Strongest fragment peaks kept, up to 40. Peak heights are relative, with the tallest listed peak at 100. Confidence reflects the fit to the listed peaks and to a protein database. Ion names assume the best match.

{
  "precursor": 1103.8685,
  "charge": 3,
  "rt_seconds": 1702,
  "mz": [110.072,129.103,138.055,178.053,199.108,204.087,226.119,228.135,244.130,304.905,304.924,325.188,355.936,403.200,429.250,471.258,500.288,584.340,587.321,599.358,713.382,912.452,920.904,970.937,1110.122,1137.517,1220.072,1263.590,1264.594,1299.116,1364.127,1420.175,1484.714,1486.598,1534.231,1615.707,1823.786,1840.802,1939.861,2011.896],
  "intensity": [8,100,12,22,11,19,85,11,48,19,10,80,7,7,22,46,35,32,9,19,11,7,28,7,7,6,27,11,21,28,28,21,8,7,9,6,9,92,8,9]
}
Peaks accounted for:
ion	m/z
a1	129.10
b2-H2O	226.12
internal VQ	228.14
b2	244.13
b3-H2O	325.19
y4	403.20
internal PAFL	429.25
b4	471.26
internal PAFLA	500.29
b5	584.34
internal PAFLAV	599.36
b6	713.38
y15++	920.90
y21++	1220.07
y22++	1263.59
y23++	1299.12
y25++	1420.18
y12	1486.60
y15-NH3	1823.79
y15	1840.80
y16	1939.86
Plausible peptides:
1) [Carbamidomethyl]-VSVQLEASPAFLAVPEKEQETYC[Carbamidomethyl]IC[Carbamidomethyl]GNGR (tentative)

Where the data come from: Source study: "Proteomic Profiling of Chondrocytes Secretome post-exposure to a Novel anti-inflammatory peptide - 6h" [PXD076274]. This sample is of Homo sapiens origin. Conditions of this sample: strain: SW1353. The digest was prepared with trypsin. For these measurements the instrument was Q Exactive HF.